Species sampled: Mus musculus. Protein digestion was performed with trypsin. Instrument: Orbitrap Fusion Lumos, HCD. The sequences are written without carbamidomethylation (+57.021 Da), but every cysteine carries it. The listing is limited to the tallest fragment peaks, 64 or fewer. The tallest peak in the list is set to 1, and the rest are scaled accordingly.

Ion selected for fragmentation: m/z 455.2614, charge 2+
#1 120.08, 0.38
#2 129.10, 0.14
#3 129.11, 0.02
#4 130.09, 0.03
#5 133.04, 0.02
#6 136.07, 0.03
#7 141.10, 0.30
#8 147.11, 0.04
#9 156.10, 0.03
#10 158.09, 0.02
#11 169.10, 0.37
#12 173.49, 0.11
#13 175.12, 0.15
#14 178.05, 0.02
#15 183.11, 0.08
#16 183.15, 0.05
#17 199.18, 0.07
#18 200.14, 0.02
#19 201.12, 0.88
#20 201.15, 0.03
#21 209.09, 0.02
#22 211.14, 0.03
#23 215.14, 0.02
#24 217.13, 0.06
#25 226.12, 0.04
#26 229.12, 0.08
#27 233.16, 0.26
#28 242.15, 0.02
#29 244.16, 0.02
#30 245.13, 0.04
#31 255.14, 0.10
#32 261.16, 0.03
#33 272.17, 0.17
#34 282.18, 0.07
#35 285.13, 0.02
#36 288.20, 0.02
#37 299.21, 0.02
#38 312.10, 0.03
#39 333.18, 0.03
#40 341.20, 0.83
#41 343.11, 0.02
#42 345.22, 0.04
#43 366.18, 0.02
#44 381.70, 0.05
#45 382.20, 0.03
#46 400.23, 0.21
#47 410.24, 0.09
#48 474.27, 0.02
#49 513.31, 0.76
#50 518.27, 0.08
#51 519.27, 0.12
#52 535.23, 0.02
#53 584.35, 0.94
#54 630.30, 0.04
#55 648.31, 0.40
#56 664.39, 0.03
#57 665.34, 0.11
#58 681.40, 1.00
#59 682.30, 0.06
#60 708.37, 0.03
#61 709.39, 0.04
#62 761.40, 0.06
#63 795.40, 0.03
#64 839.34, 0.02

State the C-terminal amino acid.
Arginine [R].

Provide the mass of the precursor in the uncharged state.
Applying (m/z − 1.00728) × 2 yields 908.508 Da.

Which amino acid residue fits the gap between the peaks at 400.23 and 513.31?
For a gap of 113.08, the match is leucine or isoleucine (L/I), with residue mass 113.08.

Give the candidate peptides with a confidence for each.
DLPAIQPR
Probability correct: 0.99
Other possibilities: nothing close

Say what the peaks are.
129.11 -> imm(R) | 141.10 -> internal-PA-CO | 158.09 -> y1-NH3 | 169.10 -> internal-PA | 175.12 -> y1 | 183.15 -> internal-LP-CO | 201.12 -> a2 | 211.14 -> internal-LP | 226.12 -> internal-QP | 229.12 -> b2 | 242.15 -> internal-IQ | 255.14 -> y2-NH3 | 272.17 -> y2 | 282.18 -> internal-LPA | 341.20 -> y6^2+ | 400.23 -> y3 | 410.24 -> internal-PAIQ | 513.31 -> y4 | 584.35 -> y5 | 681.40 -> y6

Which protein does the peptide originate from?
Pyridoxal phosphate homeostasis protein (Plpbp, Q9Z2Y8), residues 34 to 41.